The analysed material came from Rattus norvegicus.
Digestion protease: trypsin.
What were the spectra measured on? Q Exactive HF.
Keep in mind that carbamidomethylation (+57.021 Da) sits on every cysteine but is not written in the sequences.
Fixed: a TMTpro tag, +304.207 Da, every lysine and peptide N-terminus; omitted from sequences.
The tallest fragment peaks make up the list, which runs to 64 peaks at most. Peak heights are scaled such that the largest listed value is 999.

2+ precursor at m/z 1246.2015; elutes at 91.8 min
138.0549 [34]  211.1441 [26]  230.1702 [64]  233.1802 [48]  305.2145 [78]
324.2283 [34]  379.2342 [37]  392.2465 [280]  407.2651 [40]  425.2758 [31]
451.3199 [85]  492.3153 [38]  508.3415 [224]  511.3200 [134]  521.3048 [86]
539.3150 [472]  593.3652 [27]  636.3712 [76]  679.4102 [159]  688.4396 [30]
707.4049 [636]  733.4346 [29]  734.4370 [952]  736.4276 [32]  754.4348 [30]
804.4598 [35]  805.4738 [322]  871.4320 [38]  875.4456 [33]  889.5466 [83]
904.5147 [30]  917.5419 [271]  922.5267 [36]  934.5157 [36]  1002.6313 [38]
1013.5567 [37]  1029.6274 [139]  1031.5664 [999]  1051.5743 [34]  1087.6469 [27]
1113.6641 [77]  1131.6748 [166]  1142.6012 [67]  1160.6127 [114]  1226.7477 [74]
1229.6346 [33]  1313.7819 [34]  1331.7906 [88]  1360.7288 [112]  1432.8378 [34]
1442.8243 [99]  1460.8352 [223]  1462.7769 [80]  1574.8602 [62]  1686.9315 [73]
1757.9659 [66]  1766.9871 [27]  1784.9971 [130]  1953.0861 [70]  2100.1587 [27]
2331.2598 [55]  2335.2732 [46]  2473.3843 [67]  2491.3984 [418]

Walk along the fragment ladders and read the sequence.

From precursor m/z 1246.2015 and charge 2+, the neutral mass comes to 2490.388 Da.

Stepping through the y ions from the C-terminus, beginning from water plus a proton (19.018):
y1 451.3199: +432.3021 = K(+304.21)
y2 508.3415: +57.0216 = G
y4 734.4370: +226.0955 = a gap, perhaps E + P
y5 805.4738: +71.0368 = A
y6 934.5157: +129.0419 = E
y7 1031.5664: +97.0507 = P
y8 1160.6127: +129.0463 = E
y10 1360.7288: +200.1161 = a gap, perhaps L/I + S, or T + V
y12 1574.8602: +214.1314 = a gap, perhaps L/I + T
y14 1784.9971: +210.1369 = a gap, perhaps L/I + P
y16 1953.0861: +168.0890 = a gap, perhaps A + P
y17 2100.1587: +147.0726 = F
Final y -> MH+: 391.24 = S with the terminal +304.21

b series, N-terminal residue first, counted from a proton (1.007):
b1 392.2465: +391.2392 = S with the terminal +304.21
b2 539.3150: +147.0685 = F
b3 636.3712: +97.0562 = P
b4 707.4049: +71.0337 = A
b5 804.4598: +97.0549 = P
b6 917.5419: +113.0821 = L/I
b8 1131.6748: +214.1329 = a gap, perhaps L/I + T
b10 1331.7906: +200.1158 = a gap, perhaps L/I + S, or T + V
b11 1460.8352: +129.0446 = E
b13 1686.9315: +226.0963 = a gap, perhaps E + P
b14 1757.9659: +71.0344 = A

Reading, N- to C-terminus: SFPAPL[214.1329][200.1158]EPEA[226.0955]GK (unresolved stretches are given as masses). Any L could be I.

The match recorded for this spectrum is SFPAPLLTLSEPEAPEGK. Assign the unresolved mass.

Gap 214.1329 -> LT (214.132)
Gap 200.1158 -> LS (200.116)
Gap 226.0955 -> PE (226.095)
Its calculated mass is 2490.387 Da, and the precursor gives 2490.388.

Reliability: confident
Peak annotations:
* 211.1441 = PL internal
* 305.2145 = intact tag
* 324.2283 = PLL internal
* 379.2342 = PAPL internal
* 392.2465 = b1
* 425.2758 = PLLT internal
* 451.3199 = y1
* 492.3153 = PAPLL internal
* 508.3415 = y2
* 511.3200 = a2
* 521.3048 = b2-H2O
* 539.3150 = b2
* 593.3652 = PAPLLT internal
* 636.3712 = b3
* 679.4102 = a4
* 707.4049 = b4
* 734.4370 = y4
* 804.4598 = b5
* 805.4738 = y5
* 889.5466 = a6
* 917.5419 = b6
* 934.5157 = y6
* 1013.5567 = y7-H2O
* 1031.5664 = y7
* 1113.6641 = b8-H2O
* 1131.6748 = b8
* 1142.6012 = y8-H2O
* 1160.6127 = y8
* 1226.7477 = b9-H2O
* 1229.6346 = y9-H2O
* 1313.7819 = b10-H2O
* 1331.7906 = b10
* 1360.7288 = y10
* 1432.8378 = a11
* 1442.8243 = b11-H2O
* 1460.8352 = b11
* 1574.8602 = y12
* 1686.9315 = b13
* 1757.9659 = b14
* 1766.9871 = y14-H2O
* 1784.9971 = y14
* 1953.0861 = y16
* 2100.1587 = y17
* 2491.3984 = prec